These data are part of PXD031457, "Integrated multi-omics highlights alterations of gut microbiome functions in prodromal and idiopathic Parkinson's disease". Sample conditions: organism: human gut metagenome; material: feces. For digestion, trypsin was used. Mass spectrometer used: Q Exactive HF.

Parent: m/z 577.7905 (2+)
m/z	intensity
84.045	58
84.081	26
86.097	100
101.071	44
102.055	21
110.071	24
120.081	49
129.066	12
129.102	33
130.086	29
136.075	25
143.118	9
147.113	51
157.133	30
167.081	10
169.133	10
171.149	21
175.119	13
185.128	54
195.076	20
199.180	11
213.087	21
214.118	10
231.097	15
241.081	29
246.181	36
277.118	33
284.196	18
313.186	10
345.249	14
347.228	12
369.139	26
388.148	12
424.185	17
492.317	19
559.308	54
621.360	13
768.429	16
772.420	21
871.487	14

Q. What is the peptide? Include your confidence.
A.
* EEQFEFVVK, very high

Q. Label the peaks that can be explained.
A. Imm-E-H2O = 84.045 | y1 = 147.113 | Imm-F = 120.081 | Imm-Q = 101.071 | y2 = 246.181 | y1-H2O = 129.102 | b2-H2O = 241.081 | y1-NH3 = 130.086 | b3-H2O = 369.139 | Imm-K-NH3 = 84.081 | a1 = 102.055 | y4 = 492.317 | internal FEF = 424.185 | y6 = 768.429 | a2 = 231.097 | y3 = 345.249 | y5 = 621.360

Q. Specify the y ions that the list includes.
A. y1, y2, y3, y4, y5 and y6.